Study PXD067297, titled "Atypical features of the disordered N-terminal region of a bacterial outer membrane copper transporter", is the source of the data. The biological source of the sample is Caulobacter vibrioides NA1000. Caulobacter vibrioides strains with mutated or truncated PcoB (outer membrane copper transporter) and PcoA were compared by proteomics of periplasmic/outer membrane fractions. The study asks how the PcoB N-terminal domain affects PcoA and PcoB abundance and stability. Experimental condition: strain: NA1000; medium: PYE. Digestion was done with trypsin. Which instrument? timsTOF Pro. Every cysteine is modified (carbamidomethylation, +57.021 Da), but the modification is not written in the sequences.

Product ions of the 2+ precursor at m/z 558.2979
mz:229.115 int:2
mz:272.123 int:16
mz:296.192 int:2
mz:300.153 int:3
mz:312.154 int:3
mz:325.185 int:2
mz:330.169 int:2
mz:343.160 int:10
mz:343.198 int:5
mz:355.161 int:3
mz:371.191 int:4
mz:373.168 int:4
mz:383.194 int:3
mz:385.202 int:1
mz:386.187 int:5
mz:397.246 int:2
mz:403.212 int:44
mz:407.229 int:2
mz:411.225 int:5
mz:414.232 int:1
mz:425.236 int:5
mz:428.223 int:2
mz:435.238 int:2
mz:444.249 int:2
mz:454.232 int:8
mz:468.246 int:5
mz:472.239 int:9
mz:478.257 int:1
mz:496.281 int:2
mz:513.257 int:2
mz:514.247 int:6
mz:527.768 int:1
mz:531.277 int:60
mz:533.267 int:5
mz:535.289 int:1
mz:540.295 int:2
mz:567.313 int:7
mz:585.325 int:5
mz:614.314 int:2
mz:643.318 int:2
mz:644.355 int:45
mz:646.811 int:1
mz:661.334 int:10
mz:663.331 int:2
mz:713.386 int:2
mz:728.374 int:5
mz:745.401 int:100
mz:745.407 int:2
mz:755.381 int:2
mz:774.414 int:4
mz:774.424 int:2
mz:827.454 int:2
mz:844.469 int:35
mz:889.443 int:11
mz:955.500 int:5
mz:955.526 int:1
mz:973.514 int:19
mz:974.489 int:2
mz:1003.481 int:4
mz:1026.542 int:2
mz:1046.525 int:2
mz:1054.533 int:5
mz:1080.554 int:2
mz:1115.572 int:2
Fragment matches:
403.212  y3 +PMR
644.355  y5 +LQ
745.401  y6 +T
844.469  y7 +V
973.514  y8 +E
272.123  b3 +AAE
371.191  b4 +V
472.239  b5 +T
585.325  b6 +L
713.386  b7 +Q
385.202  y3-H2O
386.187  y3-NH3
513.257  y4-H2O
514.247  y4-NH3
728.374  y6-NH3
955.500  y8-H2O
478.257  y8-H2O++
1026.542  y9-H2O
454.232  b5-H2O
567.313  b6-H2O
343.198  a4
300.153  int(AEV)
Interpretation: AAEVTLQPMR 0.99
PTMs: none
Elemental formula: C47H82N14O15S
Calculated monoisotopic mass: 1114.5805 Da
Error: +0.7 ppm
Cleavages seen: 6 of 9
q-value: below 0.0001
Species: Caulobacter vibrioides
Measured neutral mass: 1114.581 Da
Order taken from the database: P8-R10
Further peaks fit a co-eluting peptide: LNDLEPPYR (2+), giving b3 343.160, y3 435.238, y5 661.334, y6 774.414, y7 889.443, y8 1003.481